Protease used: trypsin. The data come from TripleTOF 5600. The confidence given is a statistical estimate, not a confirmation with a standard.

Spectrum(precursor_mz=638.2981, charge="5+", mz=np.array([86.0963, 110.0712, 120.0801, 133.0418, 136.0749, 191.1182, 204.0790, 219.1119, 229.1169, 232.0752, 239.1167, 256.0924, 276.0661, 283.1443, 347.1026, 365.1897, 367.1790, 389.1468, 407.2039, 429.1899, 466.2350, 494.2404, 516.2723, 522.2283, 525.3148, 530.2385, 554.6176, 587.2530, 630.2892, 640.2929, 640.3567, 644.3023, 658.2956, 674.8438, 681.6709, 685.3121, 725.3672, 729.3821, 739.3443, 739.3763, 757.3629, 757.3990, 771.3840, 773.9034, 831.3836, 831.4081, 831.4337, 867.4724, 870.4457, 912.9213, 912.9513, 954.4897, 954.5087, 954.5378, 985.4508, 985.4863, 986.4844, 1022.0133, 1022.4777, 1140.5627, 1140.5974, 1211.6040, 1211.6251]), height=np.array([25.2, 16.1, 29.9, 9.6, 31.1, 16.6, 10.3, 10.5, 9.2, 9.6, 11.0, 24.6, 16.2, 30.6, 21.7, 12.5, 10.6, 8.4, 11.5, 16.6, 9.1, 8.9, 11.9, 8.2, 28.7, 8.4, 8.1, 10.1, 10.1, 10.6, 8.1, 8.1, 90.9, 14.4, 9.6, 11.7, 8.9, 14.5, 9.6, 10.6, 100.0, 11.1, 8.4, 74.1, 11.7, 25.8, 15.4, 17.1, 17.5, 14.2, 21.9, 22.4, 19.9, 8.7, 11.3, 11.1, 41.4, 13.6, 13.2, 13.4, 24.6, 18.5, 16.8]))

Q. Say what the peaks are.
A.
- y4, 525.3148
- y8, 867.4724
- y9, 954.5087
- y10, 1140.5627
- y11, 1211.6251
- y12²⁺, 674.8438
- y13²⁺, 725.3672
- y14²⁺, 773.9034
- y14³⁺, 516.2723
- y15²⁺, 831.4081
- y16²⁺, 912.9513
- y17²⁺, 986.4844
- y18³⁺, 681.6709
- b3, 429.1899
- b4, 530.2385
- b5, 587.2530
- b6, 658.2956
- b7, 757.3629
- b8, 870.4457
- b9, 985.4863
- b6-H2O, 640.2929
- b7-H2O, 739.3443
- internal-AF-CO, 191.1182
- internal-C[Carbamidomethyl]A-CO, 204.0790
- internal-AF, 219.1119
- internal-C[Carbamidomethyl]A, 232.0752
- internal-HT, 239.1167
- internal-DC[Carbamidomethyl], 276.0661
- internal-DC[Carbamidomethyl]A, 347.1026
- internal-PTHA, 407.2039
- internal-LDHQ, 494.2404
- imm(L/I), 86.0963
- imm(H), 110.0712
- imm(F), 120.0801
- imm(Y), 136.0749

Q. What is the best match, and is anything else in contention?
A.
  YQHTGAVLDC[Carbamidomethyl]AFYDPTHAWSGGLDHQLK (99%)

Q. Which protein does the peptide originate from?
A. Mitotic checkpoint protein BUB3 (BUB3, O43684), residues 53 to 80.